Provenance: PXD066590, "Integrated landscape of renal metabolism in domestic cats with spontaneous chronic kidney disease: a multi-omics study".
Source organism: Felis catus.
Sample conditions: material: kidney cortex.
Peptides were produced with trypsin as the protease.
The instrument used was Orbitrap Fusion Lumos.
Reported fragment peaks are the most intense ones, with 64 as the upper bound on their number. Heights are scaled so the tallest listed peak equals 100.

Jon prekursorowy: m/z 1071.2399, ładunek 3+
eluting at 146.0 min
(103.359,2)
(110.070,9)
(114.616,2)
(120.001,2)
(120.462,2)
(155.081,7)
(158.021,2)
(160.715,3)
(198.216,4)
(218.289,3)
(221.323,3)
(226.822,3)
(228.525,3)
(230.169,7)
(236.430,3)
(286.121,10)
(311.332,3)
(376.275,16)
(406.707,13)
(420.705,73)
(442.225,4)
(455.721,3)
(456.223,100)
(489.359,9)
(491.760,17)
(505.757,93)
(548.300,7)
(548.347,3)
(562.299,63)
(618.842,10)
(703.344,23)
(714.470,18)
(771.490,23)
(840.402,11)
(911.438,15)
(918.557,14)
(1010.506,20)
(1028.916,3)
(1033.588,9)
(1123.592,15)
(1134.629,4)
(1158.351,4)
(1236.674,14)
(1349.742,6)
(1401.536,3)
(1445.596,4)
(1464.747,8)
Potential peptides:
  [TMT6plex]-TGEGEHAVLLLPGMLGSGETDFGPQIK[TMT6plex] [99%]
Modified residues: a TMT 6/10/11-plex tag on the N-terminus and a TMT 6/10/11-plex tag on K27 | Calculated monoisotopic mass: 3210.7000 Da | Mass error: -0.7 ppm | Cleavages seen: 14 of 26 | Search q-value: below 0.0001 | From protein: AB hydrolase-1 domain-containing protein (BPHL, A0ABI7ZMW6) | Species: Felis catus | Neutral mass: 3210.698 Da | Order taken from the database: T1-E5, L11-L15, G16-E19, P24-Q25
Identified fragments: b7++ = 456.223; b8++ = 505.757; b6++ = 420.705; b9++ = 562.299; b5 = 703.344; y5 = 771.490; b8 = 1010.506; y4 = 714.470; y1 = 376.275; b7 = 911.438; b9 = 1123.592; b10 = 1236.674; y6 = 918.557; b6 = 840.402; b10++ = 618.842; internal PGM = 286.121; H immonium = 110.070; y2 = 489.359; y7 = 1033.588; y12 = 1464.747; tag ion = 230.169; internal PG = 155.081; y8 = 1134.629